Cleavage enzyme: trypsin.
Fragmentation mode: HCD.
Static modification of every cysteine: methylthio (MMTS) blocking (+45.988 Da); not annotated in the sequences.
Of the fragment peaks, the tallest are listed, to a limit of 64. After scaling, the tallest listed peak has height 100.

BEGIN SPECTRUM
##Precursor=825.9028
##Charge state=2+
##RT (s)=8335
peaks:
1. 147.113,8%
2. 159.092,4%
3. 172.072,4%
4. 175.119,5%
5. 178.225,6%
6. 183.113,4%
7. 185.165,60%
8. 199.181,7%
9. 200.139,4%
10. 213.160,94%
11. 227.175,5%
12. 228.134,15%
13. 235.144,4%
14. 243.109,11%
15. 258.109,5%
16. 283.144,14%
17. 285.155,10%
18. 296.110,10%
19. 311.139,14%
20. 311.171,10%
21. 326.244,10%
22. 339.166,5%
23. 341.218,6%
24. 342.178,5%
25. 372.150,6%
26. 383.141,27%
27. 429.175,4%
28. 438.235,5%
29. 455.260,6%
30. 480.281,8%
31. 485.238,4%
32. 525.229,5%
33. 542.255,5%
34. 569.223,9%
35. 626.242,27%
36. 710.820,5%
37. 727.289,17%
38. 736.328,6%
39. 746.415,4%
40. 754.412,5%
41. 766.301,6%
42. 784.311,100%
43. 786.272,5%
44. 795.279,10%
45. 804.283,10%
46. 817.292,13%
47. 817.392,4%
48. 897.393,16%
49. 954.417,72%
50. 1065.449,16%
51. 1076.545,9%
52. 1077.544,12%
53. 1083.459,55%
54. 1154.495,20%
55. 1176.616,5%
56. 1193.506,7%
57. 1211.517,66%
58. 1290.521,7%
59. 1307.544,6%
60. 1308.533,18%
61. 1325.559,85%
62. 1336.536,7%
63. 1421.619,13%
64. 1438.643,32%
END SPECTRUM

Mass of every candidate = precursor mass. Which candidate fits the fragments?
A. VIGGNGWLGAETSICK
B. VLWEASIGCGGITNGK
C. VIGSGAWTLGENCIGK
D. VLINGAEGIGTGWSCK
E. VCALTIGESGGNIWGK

VLINGAEGIGTGWSCK, listed as D. Matches (b and y ions) = 4 for A, 3 for B, 3 for C, 17 for D and 1 for E.

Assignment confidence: 99%
Peaks accounted for: y(1) at 147.113, Imm-W at 159.092, internal NG at 172.072, a(2) at 185.165, internal LI-CO at 199.181, internal IN-CO at 200.139, b(2) at 213.160, internal LI at 227.175, internal IN at 228.134, internal NGA at 243.109, internal GAE at 258.109, internal ING at 285.155, y(2) at 296.110, b(3) at 326.244, internal LIN at 341.218, internal NGAE at 372.150, y(3) at 383.141, b(5)-NH3 at 480.281, y(4) at 569.223, y(5) at 626.242, y(14)-H2O(2+) at 710.820, y(6) at 727.289, b(8) at 754.412, y(7)-H2O at 766.301, y(7) at 784.311, precursor-NH3(2+) at 817.392, y(8) at 897.393, y(9) at 954.417, y(10)-H2O at 1065.449, y(10) at 1083.459, y(11) at 1154.495, y(12)-H2O at 1193.506, y(12) at 1211.517, y(13)-H2O at 1307.544, y(13)-NH3 at 1308.533, y(13) at 1325.559, y(14)-NH3 at 1421.619, y(14) at 1438.643